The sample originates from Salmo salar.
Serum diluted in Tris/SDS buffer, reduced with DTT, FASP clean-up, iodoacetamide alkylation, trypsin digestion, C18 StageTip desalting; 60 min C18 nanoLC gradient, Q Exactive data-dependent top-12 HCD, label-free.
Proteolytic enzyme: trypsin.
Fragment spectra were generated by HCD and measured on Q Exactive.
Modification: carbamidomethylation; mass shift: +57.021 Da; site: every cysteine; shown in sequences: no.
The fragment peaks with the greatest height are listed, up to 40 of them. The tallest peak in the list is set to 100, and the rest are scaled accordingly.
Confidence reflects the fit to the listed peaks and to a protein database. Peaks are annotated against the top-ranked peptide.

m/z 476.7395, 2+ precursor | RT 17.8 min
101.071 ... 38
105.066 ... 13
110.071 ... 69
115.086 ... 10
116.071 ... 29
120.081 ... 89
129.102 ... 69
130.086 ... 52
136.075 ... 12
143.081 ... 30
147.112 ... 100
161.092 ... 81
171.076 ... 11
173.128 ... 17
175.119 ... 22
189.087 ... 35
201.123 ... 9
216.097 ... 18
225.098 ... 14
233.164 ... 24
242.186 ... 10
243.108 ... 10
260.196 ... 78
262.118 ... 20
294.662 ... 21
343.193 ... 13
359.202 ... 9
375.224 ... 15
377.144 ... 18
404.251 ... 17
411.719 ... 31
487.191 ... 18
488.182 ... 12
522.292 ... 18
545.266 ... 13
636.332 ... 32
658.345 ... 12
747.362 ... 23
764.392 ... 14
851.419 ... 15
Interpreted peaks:
mz,ion
147.112,y1
260.196,y2
375.224,y3
522.292,y4
636.332,y5
764.392,y6
851.419,y7
189.087,b2
129.102,y1-H2O
130.086,y1-NH3
242.186,y2-H2O
747.362,y6-NH3
171.076,b2-H2O
161.092,a2
216.097,SQ internal
243.108,QN internal
262.118,NF internal
377.144,NFD internal
101.071,immonium Q
120.081,immonium F
Interpretation: TSQNFDIK (0.99)
Formula: C41H65N11O15; Error: -1.8 ppm; Backbone bonds with an ion: 7 of 7; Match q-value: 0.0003; Neutral mass: 951.464 Da; Order taken from the database: none